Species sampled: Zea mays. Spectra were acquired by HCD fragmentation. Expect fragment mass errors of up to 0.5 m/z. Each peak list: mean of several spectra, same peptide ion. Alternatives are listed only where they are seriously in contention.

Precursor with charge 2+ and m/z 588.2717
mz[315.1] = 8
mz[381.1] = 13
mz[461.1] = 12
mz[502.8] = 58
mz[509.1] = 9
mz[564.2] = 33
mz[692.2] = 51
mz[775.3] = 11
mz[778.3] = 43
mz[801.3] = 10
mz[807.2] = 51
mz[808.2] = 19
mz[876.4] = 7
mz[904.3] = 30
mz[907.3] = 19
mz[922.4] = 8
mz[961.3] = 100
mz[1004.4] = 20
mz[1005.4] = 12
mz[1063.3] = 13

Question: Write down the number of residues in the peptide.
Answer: A total of 10 residues.

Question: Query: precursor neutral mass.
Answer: Neutral mass: 1174.529 Da; formula: (m/z − 1.00728) × 2.

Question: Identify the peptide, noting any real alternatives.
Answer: LTGPDQEMER - 0.99

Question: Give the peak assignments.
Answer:
564.2	y4
692.2	y5
807.2	y6
904.3	y7
961.3	y8
808.2	y6 isotope

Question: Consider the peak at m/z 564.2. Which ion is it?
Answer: The ion y4 accounts for m/z 564.2: the last 4 residues (EMER), charge 1+.

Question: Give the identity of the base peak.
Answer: The annotation at m/z 961.3 is y8, which stands for the last 8 residues (GPDQEMER), charge 1+.